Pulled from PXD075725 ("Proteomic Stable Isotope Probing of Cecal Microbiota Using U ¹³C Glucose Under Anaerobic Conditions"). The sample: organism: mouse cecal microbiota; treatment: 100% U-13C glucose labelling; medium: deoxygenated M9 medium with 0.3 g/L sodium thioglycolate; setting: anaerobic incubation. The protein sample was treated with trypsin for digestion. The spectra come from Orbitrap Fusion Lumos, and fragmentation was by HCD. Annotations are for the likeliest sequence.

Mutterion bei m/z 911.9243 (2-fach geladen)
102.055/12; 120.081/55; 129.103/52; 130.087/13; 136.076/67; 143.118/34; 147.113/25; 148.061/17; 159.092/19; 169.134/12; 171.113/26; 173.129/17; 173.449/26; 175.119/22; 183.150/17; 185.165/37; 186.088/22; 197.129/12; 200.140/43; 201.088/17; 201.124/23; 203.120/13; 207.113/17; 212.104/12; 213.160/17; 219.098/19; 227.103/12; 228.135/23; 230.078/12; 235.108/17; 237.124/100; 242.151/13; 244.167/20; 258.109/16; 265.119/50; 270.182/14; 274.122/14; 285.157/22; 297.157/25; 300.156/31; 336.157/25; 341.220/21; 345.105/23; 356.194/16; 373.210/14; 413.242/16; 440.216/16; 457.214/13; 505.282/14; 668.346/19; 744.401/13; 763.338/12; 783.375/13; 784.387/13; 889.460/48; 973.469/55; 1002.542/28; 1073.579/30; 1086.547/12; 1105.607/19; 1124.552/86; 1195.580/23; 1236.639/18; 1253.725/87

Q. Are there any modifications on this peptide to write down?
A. Yes. Modification list: carbamidomethylation on C12.

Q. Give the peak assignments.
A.
m/z 147.113: y1+ +K
m/z 505.282: y4+ +C[Carbamidomethyl]VV
m/z 668.346: y5+ +Y
m/z 783.375: y6+ +D
m/z 1124.552: y9+ +PML
m/z 265.119: b2+ +TY
m/z 336.157: b3+ +A
m/z 129.103: y1-H2O+
m/z 130.087: y1-NH3+
m/z 440.216: y7-NH3++
m/z 237.124: a2+
m/z 457.214: PMLD internal
m/z 102.055: imm. E
m/z 120.081: imm. F
m/z 136.076: imm. Y

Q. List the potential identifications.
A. TYASFEPMLDYC[Carbamidomethyl]VVK - very high
Likely also present: GPNADEYALGMAELAAAR, charge 2, m/z 910.44; its peaks: y1+ 175.119, y9+ 889.460, y10+ 1002.542, y11+ 1073.579, y12+ 1236.639